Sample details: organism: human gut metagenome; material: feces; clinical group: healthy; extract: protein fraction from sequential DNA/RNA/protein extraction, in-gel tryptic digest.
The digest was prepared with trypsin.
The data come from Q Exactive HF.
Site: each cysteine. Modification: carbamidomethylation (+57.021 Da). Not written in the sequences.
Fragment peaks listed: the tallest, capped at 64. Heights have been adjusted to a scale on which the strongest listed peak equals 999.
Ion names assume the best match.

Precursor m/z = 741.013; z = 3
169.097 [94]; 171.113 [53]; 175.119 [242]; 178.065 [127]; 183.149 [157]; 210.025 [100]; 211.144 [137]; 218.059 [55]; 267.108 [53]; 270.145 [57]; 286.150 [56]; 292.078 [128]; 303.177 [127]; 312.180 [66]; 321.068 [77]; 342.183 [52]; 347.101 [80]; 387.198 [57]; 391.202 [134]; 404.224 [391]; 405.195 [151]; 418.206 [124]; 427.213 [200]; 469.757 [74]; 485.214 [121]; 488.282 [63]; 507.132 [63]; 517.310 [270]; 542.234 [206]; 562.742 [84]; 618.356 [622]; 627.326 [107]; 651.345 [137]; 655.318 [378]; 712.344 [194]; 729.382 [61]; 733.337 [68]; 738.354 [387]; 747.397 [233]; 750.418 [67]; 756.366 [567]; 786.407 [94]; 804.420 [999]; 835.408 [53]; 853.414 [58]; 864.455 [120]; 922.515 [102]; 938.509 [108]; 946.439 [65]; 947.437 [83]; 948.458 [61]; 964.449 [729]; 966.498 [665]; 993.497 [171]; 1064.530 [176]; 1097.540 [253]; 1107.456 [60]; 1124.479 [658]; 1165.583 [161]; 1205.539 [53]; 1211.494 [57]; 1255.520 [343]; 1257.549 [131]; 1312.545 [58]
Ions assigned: 171.113 -> GI internal; 175.119 -> y1; 183.149 -> PI-CO internal; 211.144 -> PI internal; 218.059 -> CG internal; 267.108 -> EH internal; 286.150 -> y2-NH3; 292.078 -> MC internal; 303.177 -> y2; 321.068 -> CC internal; 342.183 -> PIM internal; 347.101 -> CGE internal; 387.198 -> y3-NH3; 404.224 -> y3; 418.206 -> b8-H2O^2; 427.213 -> b8^2; 485.214 -> b4; 507.132 -> CCGE internal; 517.310 -> y4; 542.234 -> b5; 562.742 -> y9^2; 618.356 -> y5; 627.326 -> a6; 655.318 -> b6; 729.382 -> y6-H2O; 733.337 -> y12^2; 738.354 -> b7-H2O; 747.397 -> y6; 756.366 -> b7; 786.407 -> y7-H2O; 804.420 -> y7; 835.408 -> b8-H2O; 853.414 -> b8; 938.509 -> a9; 946.439 -> y8-H2O; 964.449 -> y8; 966.498 -> b9; 1097.540 -> b10; 1107.456 -> y9-NH3; 1124.479 -> y9; 1255.520 -> y10
Candidate: AFEHGITPIMCCGETLTQR, 99%
Chemical formula: C93H149N27O30S3
Calculated mass: 2220.0126 Da
Explained intensity: 79%
Backbone bonds with an ion: 15 of 18
Stretches of unproven order: A1-H4